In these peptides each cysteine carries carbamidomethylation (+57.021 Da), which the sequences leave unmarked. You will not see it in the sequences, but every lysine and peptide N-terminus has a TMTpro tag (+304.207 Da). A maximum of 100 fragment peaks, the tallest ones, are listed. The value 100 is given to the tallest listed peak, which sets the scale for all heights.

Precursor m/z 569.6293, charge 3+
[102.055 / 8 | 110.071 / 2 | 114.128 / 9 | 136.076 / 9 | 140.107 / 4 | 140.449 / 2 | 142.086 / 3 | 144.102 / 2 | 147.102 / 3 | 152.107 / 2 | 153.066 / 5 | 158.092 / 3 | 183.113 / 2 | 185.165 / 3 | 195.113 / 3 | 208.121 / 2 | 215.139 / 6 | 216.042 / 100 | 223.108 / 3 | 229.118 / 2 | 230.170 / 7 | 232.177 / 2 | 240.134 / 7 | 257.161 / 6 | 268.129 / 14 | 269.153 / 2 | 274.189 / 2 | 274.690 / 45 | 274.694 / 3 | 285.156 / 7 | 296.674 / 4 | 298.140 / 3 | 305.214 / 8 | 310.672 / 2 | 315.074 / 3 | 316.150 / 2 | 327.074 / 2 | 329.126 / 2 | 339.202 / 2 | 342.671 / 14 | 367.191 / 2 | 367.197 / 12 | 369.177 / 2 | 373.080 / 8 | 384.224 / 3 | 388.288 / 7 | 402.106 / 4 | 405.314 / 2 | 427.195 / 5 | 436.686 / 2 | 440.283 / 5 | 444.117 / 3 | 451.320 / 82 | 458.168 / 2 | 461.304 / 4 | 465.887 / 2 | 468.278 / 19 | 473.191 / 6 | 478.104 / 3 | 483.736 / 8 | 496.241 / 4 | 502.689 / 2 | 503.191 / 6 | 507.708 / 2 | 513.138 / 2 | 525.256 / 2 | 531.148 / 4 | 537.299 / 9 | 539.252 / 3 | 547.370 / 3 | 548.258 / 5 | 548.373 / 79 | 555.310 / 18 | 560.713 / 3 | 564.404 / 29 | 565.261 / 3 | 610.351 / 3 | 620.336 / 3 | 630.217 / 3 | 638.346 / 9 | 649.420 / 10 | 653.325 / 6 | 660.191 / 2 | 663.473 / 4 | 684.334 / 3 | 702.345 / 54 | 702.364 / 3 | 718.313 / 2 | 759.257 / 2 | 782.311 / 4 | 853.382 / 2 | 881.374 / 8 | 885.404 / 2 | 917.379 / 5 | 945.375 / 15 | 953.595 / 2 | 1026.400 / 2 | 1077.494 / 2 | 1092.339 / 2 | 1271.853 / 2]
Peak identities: {"imm. Y": 136.076, "int. LT": 215.139, "imm. Y(ph)": 216.042, "y2^2+": 274.690, "whole tag": 305.214, "a1": 440.283, "y1": 451.320, "int. Y[+79.9663]LT": 458.168, "b1": 468.278, "int. SM[+15.9949]Y[+79.9663]": 478.104, "b2-H2O": 537.299, "y2": 548.373, "b2": 555.310, "b3-CH4SO": 638.346, "y3": 649.420, "b3-H2O": 684.334, "b3": 702.345, "b4-CH4SO": 881.374, "a4": 917.379, "b4": 945.375}
Sequence: YSM[+15.9949]Y[+79.9663]LTPK
Est. probability: 0.99
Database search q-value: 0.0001; Measured neutral mass: 1705.866 Da; Stretches of unproven order: none

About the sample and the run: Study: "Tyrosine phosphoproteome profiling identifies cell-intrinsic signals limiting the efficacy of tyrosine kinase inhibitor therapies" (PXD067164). The analysed material came from Homo sapiens. Tyrosine phosphoproteome profiling of tyrosine kinase-driven non-small cell lung cancer cell lines that are tolerant or sensitive to genotype-matched kinase inhibitors (MET, ALK, EGFR), comparing basal and inhibitor-treated phosphotyrosine signaling. Each run is one TMTpro multiplex combining several cell lines and treatment conditions for one driver kinase. Conditions of this sample: material: cultured cancer cells; medium: RPMI-1640 with 10% FBS; extract: phosphotyrosine peptide immunoprecipitation then Fe-NTA enrichment. Peptides were generated by digestion with trypsin. The measurements used Orbitrap Exploris 480 as the mass spectrometer and HCD for fragmentation.